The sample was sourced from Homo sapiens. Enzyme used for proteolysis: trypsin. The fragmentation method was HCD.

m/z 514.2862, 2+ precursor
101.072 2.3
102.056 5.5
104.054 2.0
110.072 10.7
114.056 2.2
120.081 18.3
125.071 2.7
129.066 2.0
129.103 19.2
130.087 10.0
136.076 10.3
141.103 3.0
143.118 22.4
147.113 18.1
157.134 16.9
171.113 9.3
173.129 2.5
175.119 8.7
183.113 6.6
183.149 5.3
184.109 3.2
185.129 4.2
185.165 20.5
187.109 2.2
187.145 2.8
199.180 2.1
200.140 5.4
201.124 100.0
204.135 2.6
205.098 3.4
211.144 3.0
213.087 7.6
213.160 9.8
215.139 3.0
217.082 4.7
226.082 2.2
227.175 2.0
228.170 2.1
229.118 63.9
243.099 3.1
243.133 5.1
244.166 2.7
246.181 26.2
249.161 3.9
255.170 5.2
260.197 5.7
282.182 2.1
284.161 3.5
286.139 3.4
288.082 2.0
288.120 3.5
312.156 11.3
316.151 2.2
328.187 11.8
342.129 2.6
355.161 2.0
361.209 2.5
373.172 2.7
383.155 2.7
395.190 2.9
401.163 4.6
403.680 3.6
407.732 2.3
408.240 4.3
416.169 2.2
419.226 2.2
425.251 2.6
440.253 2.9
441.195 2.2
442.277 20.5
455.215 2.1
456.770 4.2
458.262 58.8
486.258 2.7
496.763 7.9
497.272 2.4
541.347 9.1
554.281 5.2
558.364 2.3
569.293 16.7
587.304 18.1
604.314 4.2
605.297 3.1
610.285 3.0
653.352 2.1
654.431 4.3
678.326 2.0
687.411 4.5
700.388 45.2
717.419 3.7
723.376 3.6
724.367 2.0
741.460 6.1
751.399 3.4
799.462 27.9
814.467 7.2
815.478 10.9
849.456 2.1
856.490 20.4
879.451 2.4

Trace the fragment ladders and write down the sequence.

The uncharged mass of the precursor at m/z 514.2862 (2+) is 1026.558 Da.

The y ladder begins at 19.018 (water plus a proton) and is read from the C-terminus:
y1 147.113: +128.095 = K
y2 246.181: +99.068 = V
y3 361.209: +115.028 = D
y4 458.262: +97.053 = P
y5 587.304: +129.042 = E
y6 700.388: +113.084 = L/I
y7 799.462: +99.074 = V
The whole peptide (MH+) lies 228.10 above the last y ion, matching maybe D + L/I, or E + V, or M + P, or N + N; order not shown

b ions: N-terminus first, starting mass one proton (1.007):
b2 229.118: +228.111 = maybe D + L/I, or E + V, or M + P; order not shown
b3 328.187: +99.069 = V

These steps get as far as [gap 228.111]VLEPDVK, leaving the gaps open. I and L are not distinguished.

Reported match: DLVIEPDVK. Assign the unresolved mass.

228.111 = DL (calculated 228.111)
Its calculated mass is 1026.560 Da, and the precursor gives 1026.558.

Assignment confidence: 99%
Ions assigned: 201.124 -> a2 | 229.118 -> b2 | 458.262 -> y4 | 700.388 -> y6 | 799.462 -> y7 | 246.181 -> y2 | 185.165 -> internal LV-28 | 129.103 -> y1-18 | 587.304 -> y5 | 147.113 -> y1 | 569.293 -> y5-18 | 328.187 -> b3 | 312.156 -> internal PDV | 130.087 -> y1-17 | 213.160 -> internal LV | 213.087 -> internal PD | 102.056 -> Imm-E | 243.133 -> internal IE | 456.770 -> y8^2+ | 215.139 -> internal IE-28 | 440.253 -> y4-18 | 342.129 -> internal EPD | 361.209 -> y3 | 441.195 -> internal EPDV | 228.170 -> y2-18 | 455.215 -> internal IEPD